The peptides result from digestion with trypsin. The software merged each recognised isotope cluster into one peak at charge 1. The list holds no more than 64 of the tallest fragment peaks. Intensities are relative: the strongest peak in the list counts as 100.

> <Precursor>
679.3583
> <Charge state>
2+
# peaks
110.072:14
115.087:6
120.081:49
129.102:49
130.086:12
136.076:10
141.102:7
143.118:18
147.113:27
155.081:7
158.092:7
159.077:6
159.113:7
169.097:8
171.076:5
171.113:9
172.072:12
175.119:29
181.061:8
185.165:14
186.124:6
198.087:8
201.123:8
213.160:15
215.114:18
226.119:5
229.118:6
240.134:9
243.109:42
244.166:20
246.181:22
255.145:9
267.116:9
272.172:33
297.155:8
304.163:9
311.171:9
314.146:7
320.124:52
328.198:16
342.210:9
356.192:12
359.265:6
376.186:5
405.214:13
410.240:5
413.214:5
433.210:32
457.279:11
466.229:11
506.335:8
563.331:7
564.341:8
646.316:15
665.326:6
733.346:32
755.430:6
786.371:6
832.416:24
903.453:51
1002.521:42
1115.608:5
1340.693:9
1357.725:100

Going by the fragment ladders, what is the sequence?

Taking the precursor at m/z 679.3583 with its charge of 2+, we get a neutral mass of 1356.702 Da.

y series | from C-terminus | start H2O + H+ (19.018):
y1 175.119: +156.101 = R
y2 272.172: +97.053 = P
y(n) 646.316: +374.144 = a gap, not read here
y(n) 733.346: +87.030 = S
y(n) 832.416: +99.070 = V
y(n) 903.453: +71.037 = A
y(n) 1002.521: +99.068 = V
y(n) 1115.608: +113.087 = L/I
The last y ion falls 242.10 short of MH+, which corresponds to possibly N + Q (order not shown)

Series: b; read from: N-terminus; start: a proton (1.007):
b(n) 172.072: +171.065 = possibly G + N (order not shown)
b(n) 243.109: +71.037 = A
b(n) 356.192: +113.083 = L/I

Partial sequence: [171.065]ALVAVS[374.144]PR. Any L could be I.

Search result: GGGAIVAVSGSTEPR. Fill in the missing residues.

171.065: GGG, 171.064 by calculation
374.144: GSTE, 374.144 by calculation
Peptide mass: 1356.700 Da (calculated).

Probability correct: 99%
Fragment matches:
175.12 → y1
272.17 → y2
646.32 → y6
733.35 → y7
832.42 → y8
903.45 → y9
1002.52 → y10
1115.61 → y11
172.07 → b3
243.11 → b4
356.19 → b5
158.09 → y1-NH3
255.15 → y2-NH3
215.11 → a4
328.20 → a5